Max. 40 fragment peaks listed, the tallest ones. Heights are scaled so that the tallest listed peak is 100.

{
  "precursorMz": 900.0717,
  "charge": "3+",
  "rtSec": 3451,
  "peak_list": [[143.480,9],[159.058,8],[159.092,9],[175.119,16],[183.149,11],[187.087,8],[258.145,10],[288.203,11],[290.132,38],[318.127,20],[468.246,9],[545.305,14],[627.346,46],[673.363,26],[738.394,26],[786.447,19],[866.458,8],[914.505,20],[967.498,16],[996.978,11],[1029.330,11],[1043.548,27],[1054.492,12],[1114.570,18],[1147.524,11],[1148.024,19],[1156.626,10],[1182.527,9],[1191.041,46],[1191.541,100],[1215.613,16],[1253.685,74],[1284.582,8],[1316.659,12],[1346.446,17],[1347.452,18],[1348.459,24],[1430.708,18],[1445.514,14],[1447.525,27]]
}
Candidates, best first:
- MWSGEDSTAEDDVPLEQIQQEIR plus a sodium ion in place of a proton (+21.982 Da), site not determined: 0.90
Species: Caenorhabditis elegans
Neutral mass: 2697.193 Da
Peak annotations:
| m/z | ion |
|---|---|
| 159.09 | imm. W |
| 175.12 | y1 |
| 288.20 | y2 |
| 290.13 | a2 |
| 318.13 | b2 |
| 468.25 | internal-PLEQ |
| 545.31 | y4 |
| 627.35 | y10(2+) |
| 673.36 | y5 |
| 786.45 | y6 |
| 914.51 | y7 |
| 996.98 | y17(2+) |
| 1043.55 | y8 |
| 1054.49 | y18(2+) |
| 1147.52 | y20(2+) |
| 1148.02 | y20(2+) isotope |
| 1156.63 | y9 |
| 1182.53 | y21-17(2+) |
| 1191.04 | y21(2+) |
| 1191.54 | y21(2+) isotope |
| 1253.69 | y10 |
| 1346.45 | b12 |
| 1347.45 | b12 isotope |
| 1348.46 | b12 2nd isotope |
| 1445.51 | b13 |

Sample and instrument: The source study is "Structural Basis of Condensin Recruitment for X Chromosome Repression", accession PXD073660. Sampled organism(s): Caenorhabditis elegans. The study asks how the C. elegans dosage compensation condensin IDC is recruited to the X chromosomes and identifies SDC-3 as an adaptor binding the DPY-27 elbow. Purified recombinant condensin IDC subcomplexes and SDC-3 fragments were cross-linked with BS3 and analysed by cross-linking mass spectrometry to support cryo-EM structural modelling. Experimental condition: treatment: BS3 cross-linking; dose: 0.5 mM BS3; extract: in-gel trypsin digest of cross-linked bands. The sample was digested using trypsin. Instrument of acquisition: Orbitrap Ascend.